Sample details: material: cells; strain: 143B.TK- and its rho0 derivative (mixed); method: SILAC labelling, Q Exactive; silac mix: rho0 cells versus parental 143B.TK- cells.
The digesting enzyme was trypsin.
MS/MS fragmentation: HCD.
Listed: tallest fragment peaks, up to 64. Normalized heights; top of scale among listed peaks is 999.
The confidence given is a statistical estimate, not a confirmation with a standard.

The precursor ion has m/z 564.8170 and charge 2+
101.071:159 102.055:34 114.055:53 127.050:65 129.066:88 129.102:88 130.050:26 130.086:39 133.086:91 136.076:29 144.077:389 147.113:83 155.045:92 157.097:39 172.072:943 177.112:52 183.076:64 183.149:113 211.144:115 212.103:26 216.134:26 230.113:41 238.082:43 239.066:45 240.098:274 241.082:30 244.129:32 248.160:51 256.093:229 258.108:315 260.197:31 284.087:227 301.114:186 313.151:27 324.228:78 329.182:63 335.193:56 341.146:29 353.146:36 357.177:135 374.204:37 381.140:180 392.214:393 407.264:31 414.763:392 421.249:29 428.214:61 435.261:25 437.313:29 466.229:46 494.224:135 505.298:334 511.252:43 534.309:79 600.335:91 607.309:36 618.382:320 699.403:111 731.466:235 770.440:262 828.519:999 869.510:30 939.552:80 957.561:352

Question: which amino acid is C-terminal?
Lysine (K).

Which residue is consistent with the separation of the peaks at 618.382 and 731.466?
A residue mass of 113.084, that of leucine or isoleucine (L/I), matches the observed gap of 113.084.

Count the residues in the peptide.
Number of residues: 10.

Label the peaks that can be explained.
y_1+ 147.113
y_2+ 248.160
y_3+ 335.193
y_4+ 392.214
y_5+ 505.298
y_6+ 618.382
y_7+ 731.466
y_8+ 828.519
y_8++ 414.763
y_9+ 957.561
b_1+ 172.072
b_2+ 301.114
b_4+ 511.252
y_1-H2O+ 129.102
y_1-NH3+ 130.086
y_4-H2O+ 374.204
y_9-H2O+ 939.552
b_2-NH3+ 284.087
b_3-NH3+ 381.140
b_4-NH3+ 494.224
b_5-NH3+ 607.309
a_1+ 144.077
internal PL-CO 183.149
internal PL 211.144
internal PLL 324.228
internal PLLI 437.313
imm(Q) 101.071
imm(E) 102.055

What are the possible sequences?
(carb)-QEPLLIGSTK (confidence 99%)

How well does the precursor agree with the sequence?
The theoretical m/z is 564.8166, which gives an error of +0.7 ppm.

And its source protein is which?
Fatty acid synthase (FASN, P49327), residues 317 to 326.